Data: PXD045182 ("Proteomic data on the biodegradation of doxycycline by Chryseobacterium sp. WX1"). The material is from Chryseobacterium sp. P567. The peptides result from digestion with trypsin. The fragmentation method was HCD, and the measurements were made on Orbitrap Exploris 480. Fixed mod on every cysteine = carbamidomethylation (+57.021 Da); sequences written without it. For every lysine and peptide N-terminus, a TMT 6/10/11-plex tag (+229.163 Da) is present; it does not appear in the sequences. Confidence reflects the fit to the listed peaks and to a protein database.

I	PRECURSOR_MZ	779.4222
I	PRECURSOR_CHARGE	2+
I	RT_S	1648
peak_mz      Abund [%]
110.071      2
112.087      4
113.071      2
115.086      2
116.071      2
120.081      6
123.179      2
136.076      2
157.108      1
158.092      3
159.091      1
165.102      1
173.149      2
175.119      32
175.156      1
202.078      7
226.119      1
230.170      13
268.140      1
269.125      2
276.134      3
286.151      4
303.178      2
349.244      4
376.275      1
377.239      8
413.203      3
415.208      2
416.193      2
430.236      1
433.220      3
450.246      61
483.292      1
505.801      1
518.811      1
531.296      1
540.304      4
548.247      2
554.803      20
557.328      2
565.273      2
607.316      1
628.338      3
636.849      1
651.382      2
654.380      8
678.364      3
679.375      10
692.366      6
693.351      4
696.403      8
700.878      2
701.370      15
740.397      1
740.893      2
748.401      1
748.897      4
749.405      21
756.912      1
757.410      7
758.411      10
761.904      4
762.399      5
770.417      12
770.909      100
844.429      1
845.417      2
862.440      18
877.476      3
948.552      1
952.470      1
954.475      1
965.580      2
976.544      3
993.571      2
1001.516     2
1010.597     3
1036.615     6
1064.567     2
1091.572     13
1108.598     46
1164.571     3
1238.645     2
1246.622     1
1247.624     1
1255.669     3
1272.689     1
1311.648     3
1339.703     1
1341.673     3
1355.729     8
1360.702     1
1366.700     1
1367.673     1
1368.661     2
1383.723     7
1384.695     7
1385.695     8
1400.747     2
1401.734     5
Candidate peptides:
#1 FYRPTVDFQR | 99%
Formula: C70[13C]4H109N18[15N]O18 | Calculated monoisotopic mass: 1556.8303 Da | Precursor error: -0.3 ppm | Intensity explained: 70% | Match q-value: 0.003 | Neutral mass: 1556.830 Da
Peak assignments: 175.12 y1+, 303.18 y2+, 450.25 y3+, 565.27 y4+, 862.44 y7+, 377.24 b1+, 540.30 b2+, 696.40 b3+, 993.57 b6+, 1108.60 b7+, 554.80 b7++, 1255.67 b8+, 628.34 b8++, 1383.72 b9+, 692.37 b9++, 157.11 y1-H2O+, 158.09 y1-NH3+, 286.15 y2-NH3+, 433.22 y3-NH3+, 548.25 y4-NH3+, 844.43 y7-H2O+, 845.42 y7-NH3+, 1001.52 y8-NH3+, 1164.57 y9-NH3+, 679.38 b3-NH3+, 877.48 b5-NH3+, 976.54 b6-NH3+, 1091.57 b7-NH3+, 1238.65 b8-NH3+, 1366.70 b9-NH3+, 349.24 a1+, 965.58 a6+, 1355.73 a9+, 770.42 parent-H2O++, 770.91 parent-NH3++, 276.13 int FQ, 413.20 int PTVD, 112.09 R-NH3 immonium, 120.08 F immonium, 136.08 Y immonium, 230.17 cleaved tag